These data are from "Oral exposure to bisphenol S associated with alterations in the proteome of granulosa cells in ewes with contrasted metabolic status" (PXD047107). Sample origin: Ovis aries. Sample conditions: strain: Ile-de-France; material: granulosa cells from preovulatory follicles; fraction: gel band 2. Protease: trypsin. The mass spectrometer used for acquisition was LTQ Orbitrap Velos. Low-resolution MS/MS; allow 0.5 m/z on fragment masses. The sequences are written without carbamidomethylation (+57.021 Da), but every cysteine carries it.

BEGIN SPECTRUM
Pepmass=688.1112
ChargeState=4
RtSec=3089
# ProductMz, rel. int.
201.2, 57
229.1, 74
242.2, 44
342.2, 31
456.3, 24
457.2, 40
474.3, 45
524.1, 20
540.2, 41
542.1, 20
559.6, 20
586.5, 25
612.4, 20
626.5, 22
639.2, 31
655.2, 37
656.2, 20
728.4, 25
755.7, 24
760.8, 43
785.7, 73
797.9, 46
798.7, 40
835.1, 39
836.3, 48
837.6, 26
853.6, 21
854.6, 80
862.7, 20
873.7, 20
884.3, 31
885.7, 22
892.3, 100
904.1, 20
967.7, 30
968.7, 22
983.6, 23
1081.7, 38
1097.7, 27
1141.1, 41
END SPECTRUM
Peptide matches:
  VELKPGETLNVNFHLRTDPDQQAK - 0.99
Modifications: none; Theoretical neutral mass: 2748.4195 Da; Error: -1.4 ppm; Intensity explained: 57%; Backbone bonds with an ion: 12 of 23
What each peak is:
474.3	y4
586.5	y10²⁺
655.2	y11²⁺
728.4	y12²⁺
785.7	y13²⁺
524.1	y13³⁺
835.1	y14²⁺
892.3	y15²⁺
760.8	y20³⁺
884.3	y23³⁺
229.1	b2
342.2	b3
854.6	b8
967.7	b9
1081.7	b10
456.3	y4-H2O
201.2	a2
837.6	b15-H2O²⁺ or b8-NH3
968.7	b9+i